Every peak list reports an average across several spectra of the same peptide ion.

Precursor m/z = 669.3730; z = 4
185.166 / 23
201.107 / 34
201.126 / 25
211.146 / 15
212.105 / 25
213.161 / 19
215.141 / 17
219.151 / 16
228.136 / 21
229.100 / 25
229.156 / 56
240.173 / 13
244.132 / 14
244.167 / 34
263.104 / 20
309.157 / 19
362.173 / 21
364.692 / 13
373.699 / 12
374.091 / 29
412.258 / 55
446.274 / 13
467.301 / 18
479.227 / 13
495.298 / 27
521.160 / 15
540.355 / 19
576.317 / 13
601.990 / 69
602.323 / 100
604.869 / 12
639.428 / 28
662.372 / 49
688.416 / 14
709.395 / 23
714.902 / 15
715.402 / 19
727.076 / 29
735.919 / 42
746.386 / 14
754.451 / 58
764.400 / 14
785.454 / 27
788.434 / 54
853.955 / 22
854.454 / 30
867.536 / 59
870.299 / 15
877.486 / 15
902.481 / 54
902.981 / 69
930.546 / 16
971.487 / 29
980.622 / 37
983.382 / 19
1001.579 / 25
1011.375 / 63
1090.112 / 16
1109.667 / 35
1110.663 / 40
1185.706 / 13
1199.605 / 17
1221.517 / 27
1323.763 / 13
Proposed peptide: AGVPGIPPNSTLVF[Deamidated]DVELLDVKPAPK
Est. probability: 90%
Lower-ranked matches: none
Modified residues: deamidation on F14
Theoretical neutral mass: 2673.4629 Da
Backbone bonds with an ion: 12 of 25
From protein: FKBP-type peptidyl-prolyl cis-trans isomerase FkpA (fkpA, P45523)
Location: 228-253
Taxon: Escherichia coli
Annotation:
244.167 y_2
412.258 y_4
540.355 y_5
639.428 y_6
754.451 y_7
867.536 y_8
980.622 y_9
1109.667 y_10
604.869 y_11²⁺
1323.763 y_12
228.136 b_3
495.298 b_6
467.301 a_6
309.157 internal PPN
576.317 internal PGIPPN
1110.663 y_10 M+1

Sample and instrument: Sample: Escherichia coli. Peptide fragmentation: HCD.